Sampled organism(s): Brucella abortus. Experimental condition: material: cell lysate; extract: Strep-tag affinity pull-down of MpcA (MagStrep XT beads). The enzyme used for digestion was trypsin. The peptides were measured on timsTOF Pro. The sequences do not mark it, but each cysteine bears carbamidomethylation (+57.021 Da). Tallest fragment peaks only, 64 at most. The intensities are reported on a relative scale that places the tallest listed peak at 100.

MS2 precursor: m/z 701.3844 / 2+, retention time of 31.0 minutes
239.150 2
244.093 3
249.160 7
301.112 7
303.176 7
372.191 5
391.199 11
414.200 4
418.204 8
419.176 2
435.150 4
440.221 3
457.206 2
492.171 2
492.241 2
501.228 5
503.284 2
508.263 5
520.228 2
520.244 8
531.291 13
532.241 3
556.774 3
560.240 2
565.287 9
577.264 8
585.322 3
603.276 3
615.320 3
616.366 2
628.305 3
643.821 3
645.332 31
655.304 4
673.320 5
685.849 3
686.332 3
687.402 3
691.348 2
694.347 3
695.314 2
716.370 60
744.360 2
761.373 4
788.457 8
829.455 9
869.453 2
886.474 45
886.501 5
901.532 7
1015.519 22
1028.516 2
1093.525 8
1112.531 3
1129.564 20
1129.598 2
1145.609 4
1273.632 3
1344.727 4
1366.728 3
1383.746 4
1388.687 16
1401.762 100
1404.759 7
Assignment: GKADELTAIEGIGK
Confidence in the match: 90%
Molecular formula: C60H104N16O22; Bonds covered: 9 of 13; Precursor neutral mass: 1400.754 Da
Ion assignments: 1401.762: parent | 788.457: y8 | 901.532: y9 | 372.191: b4 | 501.228: b5 | 1344.727: y13 | 1145.609: y11 | 687.402: y7 | 616.366: y6 | 1028.516: b10 | 239.150: b3-H2O | 503.284: y5